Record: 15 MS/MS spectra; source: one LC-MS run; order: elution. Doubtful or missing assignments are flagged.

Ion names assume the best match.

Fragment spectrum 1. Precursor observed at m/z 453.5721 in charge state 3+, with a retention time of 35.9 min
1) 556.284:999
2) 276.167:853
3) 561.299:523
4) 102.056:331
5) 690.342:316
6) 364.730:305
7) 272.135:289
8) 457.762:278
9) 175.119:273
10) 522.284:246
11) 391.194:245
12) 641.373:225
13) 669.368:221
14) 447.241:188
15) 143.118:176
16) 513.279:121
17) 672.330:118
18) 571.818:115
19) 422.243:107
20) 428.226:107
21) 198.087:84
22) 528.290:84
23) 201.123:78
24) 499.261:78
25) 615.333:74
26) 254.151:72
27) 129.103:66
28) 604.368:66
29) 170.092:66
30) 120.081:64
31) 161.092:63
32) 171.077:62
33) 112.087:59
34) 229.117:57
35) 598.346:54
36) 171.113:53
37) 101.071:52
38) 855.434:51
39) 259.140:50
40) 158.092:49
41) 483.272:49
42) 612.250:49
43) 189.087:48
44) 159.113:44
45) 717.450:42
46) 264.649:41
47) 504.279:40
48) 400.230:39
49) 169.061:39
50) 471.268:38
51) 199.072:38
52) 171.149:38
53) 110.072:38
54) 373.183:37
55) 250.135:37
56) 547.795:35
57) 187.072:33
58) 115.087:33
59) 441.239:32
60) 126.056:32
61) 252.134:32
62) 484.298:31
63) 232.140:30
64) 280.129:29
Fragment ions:
- E immonium, 102.056
- R-NH3 immonium, 112.087
- int. VA-CO, 143.118
- y1-NH3+, 158.092
- int. EG-H2O, 169.061
- int. VA, 171.113
- y1+, 175.119
- int. EG, 187.072
- int. ID-CO, 201.123
- int. ID, 229.117
- b5++, 250.135
- y2-NH3+, 259.140
- b2+, 272.135
- y2+, 276.167
- y3-H2O+, 373.183
- y3+, 391.194
- a4+, 400.230
- b4+, 428.226
- a5+, 471.268
- b5+, 499.261
- y4+, 504.279
- a6+, 528.290
- b6+, 556.284
- y5+, 561.299
- a7+, 641.373
- b7+, 669.368
- y6-H2O+, 672.330
- y6+, 690.342
- b9+, 855.434
Rank 1: RN(+0.98)GVAGIEGIDTR
Match probability: 90%
Protein match: Carbamoyl phosphate synthase small chain (carA, Q1D6L7)

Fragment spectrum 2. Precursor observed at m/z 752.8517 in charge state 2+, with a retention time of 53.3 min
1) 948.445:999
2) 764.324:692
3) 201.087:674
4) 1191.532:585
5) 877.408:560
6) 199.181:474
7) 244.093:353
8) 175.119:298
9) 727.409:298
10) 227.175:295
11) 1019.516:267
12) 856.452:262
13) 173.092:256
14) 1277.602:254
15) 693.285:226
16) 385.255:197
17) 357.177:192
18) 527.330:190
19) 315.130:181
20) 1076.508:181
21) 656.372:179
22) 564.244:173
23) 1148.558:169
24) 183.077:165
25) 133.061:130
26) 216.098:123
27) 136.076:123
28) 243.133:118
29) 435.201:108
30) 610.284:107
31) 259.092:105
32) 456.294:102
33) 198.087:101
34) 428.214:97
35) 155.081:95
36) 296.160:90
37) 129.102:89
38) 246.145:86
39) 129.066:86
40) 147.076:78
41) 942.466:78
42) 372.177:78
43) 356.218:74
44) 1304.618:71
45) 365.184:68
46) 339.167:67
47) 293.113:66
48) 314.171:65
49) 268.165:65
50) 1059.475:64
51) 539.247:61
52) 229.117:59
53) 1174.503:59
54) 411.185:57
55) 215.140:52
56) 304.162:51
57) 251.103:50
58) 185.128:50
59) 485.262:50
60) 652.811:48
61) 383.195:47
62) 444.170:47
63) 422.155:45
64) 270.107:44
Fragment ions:
- a2+, 173.092
- y1+, 175.119
- b2-H2O+, 183.077
- int. AL, 185.128
- b2+, 201.087
- int. N(+0.98)Q-CO, 216.098
- int. LN(+0.98), 229.117
- int. N(+0.98)Q, 244.093
- int. EE, 259.092
- b3-H2O+, 296.160
- y2+, 304.162
- b3+, 314.171
- int. N(+0.98)QA, 315.130
- int. LN(+0.98)Q, 357.177
- b4-H2O+, 411.185
- int. ALN(+0.98)Q, 428.214
- y3+, 435.201
- b5-H2O+, 539.247
- y4+, 564.244
- b6-H2O+, 610.284
- y11++, 652.811
- y5+, 693.285
- y6+, 764.324
- y7+, 877.408
- y8+, 948.445
- y9-NH3+, 1059.475
- y9+, 1076.508
- y10-NH3+, 1174.503
- y10+, 1191.532
- y11+, 1304.618
Rank 1: EALN(+0.98)QALAEEMER
Match probability: 99%
Protein match: Pyruvate dehydrogenase complex, E1 component, pyruvate dehydrogenase, beta subunit (pdhB, Q1D8Y7)

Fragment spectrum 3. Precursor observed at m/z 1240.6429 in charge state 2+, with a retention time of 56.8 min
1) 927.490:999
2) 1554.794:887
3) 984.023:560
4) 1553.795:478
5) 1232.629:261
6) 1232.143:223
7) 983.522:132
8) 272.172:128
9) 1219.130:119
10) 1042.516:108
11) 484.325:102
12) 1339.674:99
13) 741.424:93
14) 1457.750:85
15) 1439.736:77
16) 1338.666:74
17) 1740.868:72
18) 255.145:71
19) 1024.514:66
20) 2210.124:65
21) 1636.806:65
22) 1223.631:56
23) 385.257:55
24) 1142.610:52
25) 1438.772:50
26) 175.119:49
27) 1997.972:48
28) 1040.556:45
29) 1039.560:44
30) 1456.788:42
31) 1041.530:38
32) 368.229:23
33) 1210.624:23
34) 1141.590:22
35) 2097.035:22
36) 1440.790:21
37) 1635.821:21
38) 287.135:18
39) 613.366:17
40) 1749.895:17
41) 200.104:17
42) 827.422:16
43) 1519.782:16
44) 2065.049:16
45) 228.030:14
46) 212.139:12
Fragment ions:
- y1+, 175.119
- b2+, 200.104
- y2-NH3+, 255.145
- y2+, 272.172
- b3+, 287.135
- y3-NH3+, 368.229
- y3+, 385.257
- y4+, 484.325
- y5+, 613.366
- y6+, 741.424
- y8+, 927.490
- y18++, 983.522
- y9-H2O+, 1024.514
- y9+, 1042.516
- b11+, 1142.610
- y12+, 1338.666
- y12+ isotope, 1339.674
- b14+, 1438.772
- b15+, 1553.795
- b15+ isotope, 1554.794
- y15-NH3+, 1635.821
Rank 1: AQSLDVTLGTRPAQN(+0.98)GEQEVLPR
Match probability: 99%
Protein match: Protease DO family protein (MXAN_0934, Q1DDS8)

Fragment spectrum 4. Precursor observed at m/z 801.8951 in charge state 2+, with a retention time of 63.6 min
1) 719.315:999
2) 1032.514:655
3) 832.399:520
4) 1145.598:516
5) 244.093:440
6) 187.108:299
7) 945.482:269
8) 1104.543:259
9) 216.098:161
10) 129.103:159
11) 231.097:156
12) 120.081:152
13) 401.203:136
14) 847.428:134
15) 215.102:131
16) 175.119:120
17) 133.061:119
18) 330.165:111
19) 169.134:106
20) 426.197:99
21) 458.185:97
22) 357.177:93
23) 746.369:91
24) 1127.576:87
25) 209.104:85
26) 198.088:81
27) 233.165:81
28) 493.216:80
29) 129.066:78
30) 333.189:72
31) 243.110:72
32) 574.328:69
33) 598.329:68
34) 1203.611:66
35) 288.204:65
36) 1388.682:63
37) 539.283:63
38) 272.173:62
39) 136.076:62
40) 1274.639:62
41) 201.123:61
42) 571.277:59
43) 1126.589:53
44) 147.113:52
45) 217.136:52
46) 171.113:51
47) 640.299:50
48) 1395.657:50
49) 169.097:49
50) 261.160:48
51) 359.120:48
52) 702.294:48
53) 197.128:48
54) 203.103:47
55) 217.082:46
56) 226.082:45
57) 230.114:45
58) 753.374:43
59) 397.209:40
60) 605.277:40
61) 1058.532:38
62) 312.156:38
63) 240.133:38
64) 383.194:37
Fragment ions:
- y1+, 175.119
- a2+, 187.108
- int. LS, 201.123
- int. ET-CO, 203.103
- b2+, 215.102
- int. N(+0.98)Q-CO, 216.098
- int. ET, 231.097
- int. N(+0.98)Q, 244.093
- int. N(+0.98)QL, 357.177
- b4+, 458.185
- y4+, 493.216
- b5+, 571.277
- b6-H2O+, 640.299
- y6-NH3+, 702.294
- y6+, 719.315
- b7-H2O+, 753.374
- y7+, 832.399
- y8+, 945.482
- y9+, 1032.514
- y10+, 1145.598
- y12+, 1388.682
Rank 1: DVN(+0.98)QLSILPETC(+57.02)GR
Match probability: 60%
Also possible: DVNQ(+0.98)LSILPETC(+57.02)GR - 40%
Protein match: DUF1302 domain-containing protein (MXAN_2659, Q1D8Z5)

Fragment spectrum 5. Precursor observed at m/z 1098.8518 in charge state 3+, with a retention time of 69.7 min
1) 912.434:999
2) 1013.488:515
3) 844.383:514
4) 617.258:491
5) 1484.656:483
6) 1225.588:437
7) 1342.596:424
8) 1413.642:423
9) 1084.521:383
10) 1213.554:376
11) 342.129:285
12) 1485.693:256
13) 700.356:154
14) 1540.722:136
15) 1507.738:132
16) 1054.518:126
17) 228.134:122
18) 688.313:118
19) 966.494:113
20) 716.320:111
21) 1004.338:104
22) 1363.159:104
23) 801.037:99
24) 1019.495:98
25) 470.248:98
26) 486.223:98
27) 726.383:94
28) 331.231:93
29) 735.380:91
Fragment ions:
- b3+, 228.134
- int. PED, 342.129
- y4+, 470.248
- int. PEDFQ, 617.258
- y6+, 700.356
- b7+, 716.320
- b8+, 844.383
- y8+, 912.434
- y9+, 1013.488
- y20++, 1019.495
- b10+, 1054.518
- y10+, 1084.521
- y11+, 1213.554
- y24++, 1225.588
- y12+, 1342.596
- y26++, 1363.159
- y13+, 1413.642
- y14+, 1484.656
Rank 1: VGAPEDFQPLDSPAATNVAAEEATPDMVSHAR as its M+1 isotope
Match probability: 90%
Protein match: RNA polymerase sigma-70 factor, ECF subfamily (MXAN_4309, Q1D4D9)

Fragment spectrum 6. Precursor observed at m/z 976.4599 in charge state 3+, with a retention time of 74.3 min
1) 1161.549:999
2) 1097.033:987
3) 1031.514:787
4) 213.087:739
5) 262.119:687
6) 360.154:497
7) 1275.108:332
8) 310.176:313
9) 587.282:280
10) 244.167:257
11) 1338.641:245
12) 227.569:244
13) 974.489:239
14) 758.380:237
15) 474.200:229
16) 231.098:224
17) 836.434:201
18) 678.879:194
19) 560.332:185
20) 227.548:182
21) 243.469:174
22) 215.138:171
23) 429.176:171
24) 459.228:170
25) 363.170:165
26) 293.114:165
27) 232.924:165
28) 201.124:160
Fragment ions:
- b2-H2O+, 213.087
- b2+, 231.098
- int. FN, 262.119
- y2+, 310.176
- b3-H2O+, 360.154
- int. TFN, 363.170
- b4-H2O+, 474.200
- b5-H2O+, 587.282
- y12++, 758.380
- y14++, 836.434
- y16++, 974.489
- y17++, 1031.514
- y18++, 1097.033
- y19++, 1161.549
- y21++, 1275.108
Rank 1: ETFNLEMNFEGVGNREELQEHIYK as its M+1 isotope
Match probability: 90%
Protein match: Protein translocase subunit SecA (secA, Q1D1H8)

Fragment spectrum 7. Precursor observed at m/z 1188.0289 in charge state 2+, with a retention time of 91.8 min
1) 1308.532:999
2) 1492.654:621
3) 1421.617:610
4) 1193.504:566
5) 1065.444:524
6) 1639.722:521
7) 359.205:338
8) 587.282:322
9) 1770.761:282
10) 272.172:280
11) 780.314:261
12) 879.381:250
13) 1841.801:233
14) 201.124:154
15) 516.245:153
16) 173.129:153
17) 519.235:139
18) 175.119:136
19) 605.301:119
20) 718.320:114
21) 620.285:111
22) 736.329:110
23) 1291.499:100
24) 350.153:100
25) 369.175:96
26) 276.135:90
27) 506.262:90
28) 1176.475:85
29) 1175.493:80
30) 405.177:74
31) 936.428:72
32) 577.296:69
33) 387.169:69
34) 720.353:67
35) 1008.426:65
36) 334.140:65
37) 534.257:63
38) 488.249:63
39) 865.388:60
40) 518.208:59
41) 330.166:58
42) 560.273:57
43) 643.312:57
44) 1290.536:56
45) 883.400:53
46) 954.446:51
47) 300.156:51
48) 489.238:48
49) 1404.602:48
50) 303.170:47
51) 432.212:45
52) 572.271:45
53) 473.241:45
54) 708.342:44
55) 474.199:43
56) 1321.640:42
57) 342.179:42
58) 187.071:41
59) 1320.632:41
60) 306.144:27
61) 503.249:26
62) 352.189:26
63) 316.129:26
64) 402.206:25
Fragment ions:
- a2+, 173.129
- y1+, 175.119
- int. EG, 187.071
- b2+, 201.124
- int. GFA, 276.135
- int. LEG, 300.156
- int. EGF-H2O, 316.129
- b3+, 330.166
- int. EGF, 334.140
- y3-NH3+, 342.179
- int. FAM, 350.153
- y3+, 359.205
- b4-H2O+, 369.175
- int. EGFA, 405.177
- a5+, 506.262
- b5-H2O+, 516.245
- y4+, 519.235
- b5+, 534.257
- b6-H2O+, 587.282
- y5+, 620.285
- a7+, 708.342
- b7-H2O+, 718.320
- b7+, 736.329
- y6+, 780.314
- b8-H2O+, 865.388
- y7+, 879.381
- b8+, 883.400
- b9-H2O+, 936.428
- b9+, 954.446
- y8+, 1008.426
- y9+, 1065.444
- y10-H2O+, 1175.493
- y10-NH3+, 1176.475
- y10+, 1193.504
- y11-NH3+, 1291.499
- y11+, 1308.532
- y12-NH3+, 1404.602
- y12+, 1421.617
- y13+, 1492.654
- y14+, 1639.722
- y15+, 1770.761
- y16+, 1841.801
Rank 1: SLEGFAMFALN(+0.98)QGEVC(+57.02)TC(+57.02)PSR
Match probability: 99%
Protein match: Aldehyde dehydrogenase family protein (MXAN_5040, Q1D2C8)

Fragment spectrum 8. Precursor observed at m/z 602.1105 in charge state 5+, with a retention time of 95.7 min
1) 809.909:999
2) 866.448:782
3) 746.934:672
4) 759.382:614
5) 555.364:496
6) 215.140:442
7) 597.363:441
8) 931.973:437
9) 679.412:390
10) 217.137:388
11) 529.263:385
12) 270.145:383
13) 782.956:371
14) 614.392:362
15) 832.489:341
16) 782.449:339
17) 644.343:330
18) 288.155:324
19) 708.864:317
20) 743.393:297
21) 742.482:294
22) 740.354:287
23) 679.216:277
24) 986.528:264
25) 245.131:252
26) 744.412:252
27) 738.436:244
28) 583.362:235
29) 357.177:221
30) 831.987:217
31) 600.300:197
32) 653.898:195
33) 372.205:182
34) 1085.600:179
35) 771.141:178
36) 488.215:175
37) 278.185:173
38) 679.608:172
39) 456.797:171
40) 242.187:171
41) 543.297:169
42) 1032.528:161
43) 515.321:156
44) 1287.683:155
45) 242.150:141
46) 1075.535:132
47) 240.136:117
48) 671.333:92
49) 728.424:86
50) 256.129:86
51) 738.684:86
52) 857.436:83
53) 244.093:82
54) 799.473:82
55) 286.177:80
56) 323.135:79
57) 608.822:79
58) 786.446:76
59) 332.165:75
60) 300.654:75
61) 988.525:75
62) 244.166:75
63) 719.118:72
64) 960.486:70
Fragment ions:
- int. SSL-H2O, 270.145
- b3+, 286.177
- int. SSL, 288.155
- int. SLM, 332.165
- int. LQN(+0.98), 357.177
- b5+, 529.263
- y9++, 543.297
- b6+, 600.300
- y10++, 608.822
- y11++, 644.343
- b7+, 671.333
- y12++, 708.864
- b8-H2O+, 740.354
- y13++, 759.382
- y6+, 786.446
- y14++, 809.909
- b9+, 857.436
- y15++, 866.448
- y16++, 931.973
- y8+, 986.528
- y17++, 988.525
- y19++, 1075.535
- y9+, 1085.600
- y11+, 1287.683
Rank 1: TALQN(+0.98)AASVSSLMLTTEAMVAERPKEEK
Match probability: 90%
Protein match: Chaperonin GroEL 2 (groEL2, Q1D2S1)

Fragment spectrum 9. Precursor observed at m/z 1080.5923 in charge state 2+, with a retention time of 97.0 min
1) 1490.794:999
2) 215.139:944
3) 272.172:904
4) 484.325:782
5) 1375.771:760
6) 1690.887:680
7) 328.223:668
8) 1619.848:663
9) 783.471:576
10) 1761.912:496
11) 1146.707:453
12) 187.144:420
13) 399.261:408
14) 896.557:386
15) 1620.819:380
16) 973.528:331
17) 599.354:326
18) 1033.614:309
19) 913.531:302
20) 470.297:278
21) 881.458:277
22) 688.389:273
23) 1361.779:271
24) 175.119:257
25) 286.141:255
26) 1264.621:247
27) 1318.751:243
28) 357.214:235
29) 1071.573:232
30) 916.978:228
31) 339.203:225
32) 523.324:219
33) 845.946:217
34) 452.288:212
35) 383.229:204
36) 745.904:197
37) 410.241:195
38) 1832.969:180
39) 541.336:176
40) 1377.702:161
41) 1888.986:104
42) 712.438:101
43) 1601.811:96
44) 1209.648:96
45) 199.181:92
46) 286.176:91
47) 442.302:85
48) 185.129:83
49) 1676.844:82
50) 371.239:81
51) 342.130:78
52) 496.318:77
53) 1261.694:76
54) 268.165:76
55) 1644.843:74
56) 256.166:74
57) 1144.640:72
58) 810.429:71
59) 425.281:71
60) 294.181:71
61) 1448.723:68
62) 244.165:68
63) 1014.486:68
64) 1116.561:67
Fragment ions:
- y1+, 175.119
- int. LA, 185.129
- a2+, 187.144
- b2+, 215.139
- int. LAA, 256.166
- y2+, 272.172
- int. GDL, 286.141
- b3+, 328.223
- y3+, 371.239
- b4+, 399.261
- a5+, 442.302
- b5-H2O+, 452.288
- b5+, 470.297
- y4+, 484.325
- b6-H2O+, 523.324
- b6+, 541.336
- y5+, 599.354
- y13++, 688.389
- y6+, 712.438
- y14++, 745.904
- y7+, 783.471
- y15++, 810.429
- y16++, 845.946
- y17++, 881.458
- y8+, 896.557
- y18++, 916.978
- y19++, 973.528
- b11+, 1014.486
- y9+, 1033.614
- parent-H2O++, 1071.573
- y10+, 1146.707
- b13+, 1264.621
- y12+, 1318.751
- y13+, 1375.771
- b14+, 1377.702
- b15+, 1448.723
- y14+, 1490.794
- y15-H2O+, 1601.811
- y15+, 1619.848
- b17+, 1676.844
- y16+, 1690.887
- y17+, 1761.912
- y18+, 1832.969
- b19+, 1888.986
Rank 1: TLLAAAEN(+0.98)GGDLHLALDLVPR
Match probability: 99%
Protein match: Uncharacterized protein (MXAN_1453, Q1DCB3)

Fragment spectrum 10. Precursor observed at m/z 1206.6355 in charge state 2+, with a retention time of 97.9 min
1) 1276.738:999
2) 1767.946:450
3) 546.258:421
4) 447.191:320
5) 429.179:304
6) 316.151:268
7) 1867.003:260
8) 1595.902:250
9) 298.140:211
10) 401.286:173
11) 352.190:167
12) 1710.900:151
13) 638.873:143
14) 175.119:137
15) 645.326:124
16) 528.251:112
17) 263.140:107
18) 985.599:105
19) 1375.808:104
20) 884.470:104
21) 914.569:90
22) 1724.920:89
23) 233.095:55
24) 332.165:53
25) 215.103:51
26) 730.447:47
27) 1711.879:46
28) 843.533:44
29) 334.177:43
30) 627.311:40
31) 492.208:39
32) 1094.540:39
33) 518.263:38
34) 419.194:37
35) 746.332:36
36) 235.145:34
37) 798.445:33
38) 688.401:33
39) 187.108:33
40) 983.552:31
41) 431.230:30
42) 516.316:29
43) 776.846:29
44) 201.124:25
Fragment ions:
- y1+, 175.119
- a2+, 187.108
- int. VT, 201.124
- b2+, 215.103
- int. TM, 233.095
- int. YV-CO, 235.145
- int. YV, 263.140
- b3-H2O+, 298.140
- b3+, 316.151
- int. VTM, 332.165
- y3+, 401.286
- a4+, 419.194
- b4-H2O+, 429.179
- int. VTMV, 431.230
- b4+, 447.191
- y4+, 516.316
- a5+, 518.263
- b5-H2O+, 528.251
- b5+, 546.258
- b6-H2O+, 627.311
- y12++, 638.873
- b6+, 645.326
- y13++, 688.401
- y6+, 730.447
- b16-NH3++, 776.846
- y15++, 798.445
- y7+, 843.533
- y17++, 884.470
- y8+, 914.569
- y19++, 983.552
- y9+, 985.599
- y12+, 1276.738
- y13+, 1375.808
- y15+, 1595.902
- y16+, 1710.900
- y17+, 1767.946
- y18+, 1867.003
Rank 1: DVTMVVGN(+0.98)GYVPGHAALTLDLLR
Match probability: 98%
Protein match: L-erythro-3,5-diaminohexanoate dehydrogenase N-terminal domain-containing protein (MXAN_4391, Q1D459)

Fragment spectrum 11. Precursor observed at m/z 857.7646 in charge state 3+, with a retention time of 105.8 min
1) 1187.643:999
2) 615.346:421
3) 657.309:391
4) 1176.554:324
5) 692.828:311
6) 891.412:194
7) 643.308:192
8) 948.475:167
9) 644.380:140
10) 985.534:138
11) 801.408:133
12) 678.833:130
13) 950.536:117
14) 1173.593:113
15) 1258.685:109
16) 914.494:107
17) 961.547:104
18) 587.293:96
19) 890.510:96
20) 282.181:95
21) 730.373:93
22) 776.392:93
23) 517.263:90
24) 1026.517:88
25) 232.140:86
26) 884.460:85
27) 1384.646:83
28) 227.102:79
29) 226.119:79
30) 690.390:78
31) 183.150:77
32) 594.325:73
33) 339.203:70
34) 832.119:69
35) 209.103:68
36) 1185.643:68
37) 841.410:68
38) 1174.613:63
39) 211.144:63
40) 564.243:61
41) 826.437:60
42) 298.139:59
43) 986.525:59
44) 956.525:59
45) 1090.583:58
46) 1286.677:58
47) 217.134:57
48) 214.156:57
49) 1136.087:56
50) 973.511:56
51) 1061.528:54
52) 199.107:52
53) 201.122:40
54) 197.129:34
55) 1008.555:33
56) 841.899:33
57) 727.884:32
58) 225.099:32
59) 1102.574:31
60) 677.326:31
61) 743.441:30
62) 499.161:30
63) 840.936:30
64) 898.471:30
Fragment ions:
- int. PE-CO, 199.107
- int. HA, 209.103
- int. PE, 227.102
- y2+, 232.140
- int. APE, 298.139
- b4+, 564.243
- y11++, 594.325
- b11++, 657.309
- b5+, 677.326
- b12++, 692.828
- y7+, 743.441
- b6+, 776.392
- y16++, 840.936
- y8+, 890.510
- y9+, 961.547
- b9+, 1061.528
- y10+, 1090.583
- b10+, 1176.554
- y11+, 1187.643
- y12+, 1258.685
- b12+, 1384.646
Rank 1: YREDIVN(+0.98)GLDHAPEAFVGLLEGR
Match probability: 99%
Protein match: Oxidoreductase, zinc-binding dehydrogenase family (MXAN_3170, Q1D7K0)

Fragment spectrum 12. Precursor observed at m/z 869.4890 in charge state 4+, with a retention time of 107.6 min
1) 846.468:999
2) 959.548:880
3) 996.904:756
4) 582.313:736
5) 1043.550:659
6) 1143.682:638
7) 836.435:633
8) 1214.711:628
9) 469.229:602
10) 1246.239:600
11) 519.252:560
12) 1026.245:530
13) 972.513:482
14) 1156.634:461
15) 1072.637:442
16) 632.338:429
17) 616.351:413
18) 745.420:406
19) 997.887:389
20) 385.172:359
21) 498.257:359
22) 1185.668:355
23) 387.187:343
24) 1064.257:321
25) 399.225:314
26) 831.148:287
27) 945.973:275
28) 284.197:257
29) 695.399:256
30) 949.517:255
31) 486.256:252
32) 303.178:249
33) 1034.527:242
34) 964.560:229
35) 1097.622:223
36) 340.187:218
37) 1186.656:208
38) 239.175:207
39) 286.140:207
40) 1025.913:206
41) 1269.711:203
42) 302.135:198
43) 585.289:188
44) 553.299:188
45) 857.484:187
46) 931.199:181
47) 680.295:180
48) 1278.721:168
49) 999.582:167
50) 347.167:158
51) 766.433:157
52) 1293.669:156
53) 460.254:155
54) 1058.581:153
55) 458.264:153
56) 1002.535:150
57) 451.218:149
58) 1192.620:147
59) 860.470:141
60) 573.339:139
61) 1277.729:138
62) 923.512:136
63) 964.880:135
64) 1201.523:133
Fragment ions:
- b3+, 284.197
- int. AVD, 286.140
- int. VDS, 302.135
- y2+, 303.178
- int. EIP, 340.187
- int. PTGE, 385.172
- b4+, 399.225
- a5+, 458.264
- b5+, 486.256
- int. PTGEI, 498.257
- y4+, 519.252
- y5+, 632.338
- y6+, 745.420
- y23+++, 831.148
- y7+, 846.468
- y8+, 959.548
- y27+++, 964.560
- y28+++, 996.904
- y29+++, 1025.913
- y29+++ isotope, 1026.245
- y30+++, 1064.257
- y9+, 1072.637
- y10+, 1143.682
- y11+, 1214.711
Rank 1: LAVDSPTGEIPGALREQLVANKAALLTLLSEQR as its M+1 isotope
Match probability: 90%
Protein match: Non-ribosomal peptide synthase/polyketide synthase (MXAN_4299, Q1D4E9)

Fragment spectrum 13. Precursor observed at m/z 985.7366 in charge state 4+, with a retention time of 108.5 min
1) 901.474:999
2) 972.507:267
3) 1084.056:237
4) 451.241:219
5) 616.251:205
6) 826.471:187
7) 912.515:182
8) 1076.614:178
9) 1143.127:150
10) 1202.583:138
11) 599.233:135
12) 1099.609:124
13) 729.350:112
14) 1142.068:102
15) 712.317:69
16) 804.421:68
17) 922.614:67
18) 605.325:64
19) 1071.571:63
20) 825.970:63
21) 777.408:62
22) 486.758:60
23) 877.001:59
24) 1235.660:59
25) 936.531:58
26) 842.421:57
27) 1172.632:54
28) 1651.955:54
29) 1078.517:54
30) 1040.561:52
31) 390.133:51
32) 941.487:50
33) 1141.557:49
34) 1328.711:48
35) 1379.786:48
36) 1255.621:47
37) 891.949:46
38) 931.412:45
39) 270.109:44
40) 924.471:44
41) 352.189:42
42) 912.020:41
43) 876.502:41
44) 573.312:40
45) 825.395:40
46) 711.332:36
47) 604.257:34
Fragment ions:
- b3-H2O+, 270.109
- y8++, 451.241
- y9++, 486.758
- b6-NH3+, 599.233
- y5+, 605.325
- b6+, 616.251
- b7-H2O+, 711.332
- b7-NH3+, 712.317
- b7+, 729.350
- y7+, 804.421
- b8-NH3+, 825.395
- b8+, 842.421
- y17++, 891.949
- y8+, 901.474
- b9-NH3+, 924.471
- b9+, 941.487
- y9+, 972.507
- y10+, 1071.571
- y21++, 1084.056
- y22++, 1141.557
- y22++ isotope, 1142.068
- y11+, 1172.632
Rank 1: DTADNVIIVC(+57.02)SIENLDPMGVHTGDSITVAPAQTLTDR as its M+1 isotope
Match probability: 85%
Also possible: DTADNVIIVC(+57.02)SIEN(+0.98)LDPMGVHTGDSITVAPAQTLTDR - 5%
Protein match: Carbamoyl phosphate synthase large chain (carB, Q1D6Y8)

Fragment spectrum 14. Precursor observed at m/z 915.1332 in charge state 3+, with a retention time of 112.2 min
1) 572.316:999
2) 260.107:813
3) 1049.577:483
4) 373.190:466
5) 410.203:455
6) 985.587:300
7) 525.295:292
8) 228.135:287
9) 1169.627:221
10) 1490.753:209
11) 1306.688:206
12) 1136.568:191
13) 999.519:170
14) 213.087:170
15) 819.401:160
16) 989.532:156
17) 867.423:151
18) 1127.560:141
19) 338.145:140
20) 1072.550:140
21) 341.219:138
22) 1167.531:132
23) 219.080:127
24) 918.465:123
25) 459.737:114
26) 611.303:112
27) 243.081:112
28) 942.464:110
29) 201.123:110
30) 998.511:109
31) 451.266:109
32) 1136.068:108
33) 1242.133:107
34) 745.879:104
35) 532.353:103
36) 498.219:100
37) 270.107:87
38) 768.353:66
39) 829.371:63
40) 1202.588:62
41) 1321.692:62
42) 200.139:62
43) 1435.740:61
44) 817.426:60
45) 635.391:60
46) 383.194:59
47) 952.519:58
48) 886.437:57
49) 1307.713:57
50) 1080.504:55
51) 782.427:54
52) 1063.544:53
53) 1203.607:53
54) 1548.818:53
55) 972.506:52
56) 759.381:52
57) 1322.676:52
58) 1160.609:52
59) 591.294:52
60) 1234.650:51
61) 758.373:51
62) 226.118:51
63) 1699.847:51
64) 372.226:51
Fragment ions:
- b2-NH3+, 243.081
- b2+, 260.107
- int. QLV, 341.219
- b3+, 373.190
- y5+, 572.316
- y7+, 758.373
- y7+ isotope, 759.381
- y8+, 886.437
- y17++, 998.511
- y9+, 999.519
- y19-NH3++, 1127.560
- y19++, 1136.068
- y19++ isotope, 1136.568
- y11+, 1169.627
- y21++, 1242.133
- y12+, 1306.688
- y13+, 1435.740
- y14+, 1548.818
Rank 1: MQLVQFNWFLEHGLLQADPQTAR as its M+1 isotope
Match probability: 99%
Protein match: Conserved domain protein (MXAN_2850, Q1D8G2)

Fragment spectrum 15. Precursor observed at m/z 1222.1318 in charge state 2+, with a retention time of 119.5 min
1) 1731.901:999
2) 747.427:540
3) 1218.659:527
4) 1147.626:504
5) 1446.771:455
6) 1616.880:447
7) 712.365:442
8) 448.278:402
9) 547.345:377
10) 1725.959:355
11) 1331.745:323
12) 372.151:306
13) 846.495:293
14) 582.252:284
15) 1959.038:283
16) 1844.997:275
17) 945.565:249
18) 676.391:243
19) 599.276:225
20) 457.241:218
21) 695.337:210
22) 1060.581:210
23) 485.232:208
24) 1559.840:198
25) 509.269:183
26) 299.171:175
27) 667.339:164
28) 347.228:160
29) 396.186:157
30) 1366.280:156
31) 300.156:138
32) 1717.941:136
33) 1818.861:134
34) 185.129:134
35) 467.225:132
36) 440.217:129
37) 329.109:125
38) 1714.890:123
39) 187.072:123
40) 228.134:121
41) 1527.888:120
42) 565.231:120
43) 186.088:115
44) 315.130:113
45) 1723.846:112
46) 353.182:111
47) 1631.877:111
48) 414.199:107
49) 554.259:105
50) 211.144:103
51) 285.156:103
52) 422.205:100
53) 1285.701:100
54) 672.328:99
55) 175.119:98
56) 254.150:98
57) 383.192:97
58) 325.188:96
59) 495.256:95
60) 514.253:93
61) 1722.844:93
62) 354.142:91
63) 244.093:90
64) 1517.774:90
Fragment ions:
- int. LA, 185.129
- int. QG, 186.088
- b2+, 187.072
- int. LN, 228.134
- int. DQ, 244.093
- int. GLN, 285.156
- int. QGL, 299.171
- int. DLA, 300.156
- b3+, 315.130
- y3+, 347.228
- b4-H2O+, 354.142
- b4+, 372.151
- int. DQGL, 414.199
- y4+, 448.278
- a5+, 457.241
- b5-H2O+, 467.225
- b5+, 485.232
- y5+, 547.345
- b6-NH3+, 582.252
- b6+, 599.276
- y6+, 676.391
- b7-NH3+, 695.337
- b7+, 712.365
- y7+, 747.427
- y8+, 846.495
- y9+, 945.565
- y10+, 1060.581
- y11+, 1147.626
- y12+, 1218.659
- y13+, 1331.745
- y14+, 1446.771
- y15+, 1559.840
- y16+, 1616.880
- y17-NH3+, 1714.890
- y17+, 1731.901
- y18+, 1844.997
- y19+, 1959.038
Rank 1: ADQGLNLN(+0.98)GLDLASDVVAEVTSIK
Match probability: 99%
Protein match: Phosphoenolpyruvate carboxykinase [GTP] (pckG, Q1DCV2)

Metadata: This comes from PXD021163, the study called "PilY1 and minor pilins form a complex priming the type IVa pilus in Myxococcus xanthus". Sample from Myxococcus xanthus DK 1622. Sample details: strain: DK1622 derivative. The proteins underwent trypsin digestion. The measurements were made on Q Exactive.